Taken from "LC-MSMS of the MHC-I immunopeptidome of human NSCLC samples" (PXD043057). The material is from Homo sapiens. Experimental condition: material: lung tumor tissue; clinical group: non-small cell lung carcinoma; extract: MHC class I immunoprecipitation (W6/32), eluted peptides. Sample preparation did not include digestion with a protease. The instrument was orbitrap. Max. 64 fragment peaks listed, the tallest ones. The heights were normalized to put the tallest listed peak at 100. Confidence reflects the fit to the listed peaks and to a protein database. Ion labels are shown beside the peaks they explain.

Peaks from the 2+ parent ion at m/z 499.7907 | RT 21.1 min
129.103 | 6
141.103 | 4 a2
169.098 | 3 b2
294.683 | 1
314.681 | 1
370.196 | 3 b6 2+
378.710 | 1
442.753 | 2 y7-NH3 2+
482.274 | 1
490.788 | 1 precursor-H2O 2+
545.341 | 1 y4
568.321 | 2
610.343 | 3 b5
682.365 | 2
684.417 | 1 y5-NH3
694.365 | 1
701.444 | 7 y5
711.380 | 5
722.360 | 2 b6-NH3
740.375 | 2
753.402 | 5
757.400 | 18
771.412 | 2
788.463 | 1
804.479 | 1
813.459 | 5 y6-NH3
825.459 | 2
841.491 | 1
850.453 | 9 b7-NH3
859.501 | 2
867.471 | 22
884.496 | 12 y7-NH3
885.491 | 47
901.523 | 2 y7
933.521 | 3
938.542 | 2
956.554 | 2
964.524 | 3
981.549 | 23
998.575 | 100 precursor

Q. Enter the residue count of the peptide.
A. 8 residues long.

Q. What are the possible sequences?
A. {"PAERREKL": "99%"}

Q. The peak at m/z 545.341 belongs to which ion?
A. m/z 545.341: y4, the last 4 residues (REKL), charge 1+.